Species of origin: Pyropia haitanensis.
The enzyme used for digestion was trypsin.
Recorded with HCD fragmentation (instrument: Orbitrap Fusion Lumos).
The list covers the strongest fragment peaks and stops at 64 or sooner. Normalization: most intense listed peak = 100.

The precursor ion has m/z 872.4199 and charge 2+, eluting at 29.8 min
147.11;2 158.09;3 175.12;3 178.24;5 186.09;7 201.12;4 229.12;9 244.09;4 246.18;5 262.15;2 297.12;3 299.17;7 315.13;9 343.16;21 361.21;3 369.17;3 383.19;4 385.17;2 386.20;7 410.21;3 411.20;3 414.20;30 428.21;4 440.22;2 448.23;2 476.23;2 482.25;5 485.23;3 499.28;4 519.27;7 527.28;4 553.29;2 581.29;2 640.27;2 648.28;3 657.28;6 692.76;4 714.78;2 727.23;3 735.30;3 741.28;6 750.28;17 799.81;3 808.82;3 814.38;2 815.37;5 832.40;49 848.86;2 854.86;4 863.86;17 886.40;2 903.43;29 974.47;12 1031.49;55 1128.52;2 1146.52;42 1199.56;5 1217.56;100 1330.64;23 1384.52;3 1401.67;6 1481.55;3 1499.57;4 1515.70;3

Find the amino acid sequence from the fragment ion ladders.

The precursor is at m/z 872.4199, its charge is 2+, and its neutral mass is 1742.825 Da.

y series (read from the C-terminus; start 19.018, water plus a proton):
y1 175.12: +156.10 = R
y2 262.15: +87.03 = S
y3 448.23: +186.08 = W
y4 519.27: +71.04 = A
y(n) 832.40: +313.13 = a gap, left open
y(n) 903.43: +71.03 = A
y(n) 974.47: +71.04 = A
y(n) 1031.49: +57.02 = G
y(n) 1146.52: +115.03 = D
y(n) 1217.56: +71.04 = A
y(n) 1330.64: +113.08 = L/I
y(n) 1401.67: +71.03 = A
y(n) 1515.70: +114.03 = N
Gap between the last y ion and the whole peptide (MH+): 228.13 = a gap, left open

Reading the b ions from the N-terminus, with a proton (1.007) as the start:
b2 229.12: +228.11 = perhaps D + L/I, or E + V, or M + P (order unknown)
b3 343.16: +114.04 = N
b4 414.20: +71.04 = A
b5 527.28: +113.08 = L/I

These steps get as far as <228.11>NALADGAA<313.13>AWSR, leaving the gaps open. Mass does not tell L from I, so L stands for either.

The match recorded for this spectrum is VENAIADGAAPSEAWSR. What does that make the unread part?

VE accounts for the 228.11 gap (calc. 228.111).
PSE accounts for the 313.13 gap (calc. 313.127).
The peptide's calculated mass is 1742.822 Da.

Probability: 0.99
Peak identities: 175.12 is y_1; 262.15 is y_2; 448.23 is y_3; 519.27 is y_4; 832.40 is y_7; 903.43 is y_8; 974.47 is y_9; 1031.49 is y_10; 1146.52 is y_11; 1217.56 is y_12; 1330.64 is y_13; 1401.67 is y_14; 1515.70 is y_15; 229.12 is b_2; 343.16 is b_3; 414.20 is b_4; 527.28 is b_5; 158.09 is y_1-NH3; 814.38 is y_7-H2O; 815.37 is y_7-NH3; 886.40 is y_8-NH3; 1128.52 is y_11-H2O; 1199.56 is y_12-H2O; 581.29 is b_6-NH3; 201.12 is a_2; 186.09 is int(NA); 297.12 is int(ENA-H2O); 299.17 is int(NAI); 315.13 is int(ENA); 385.17 is int(APSE); 428.21 is int(ENAI)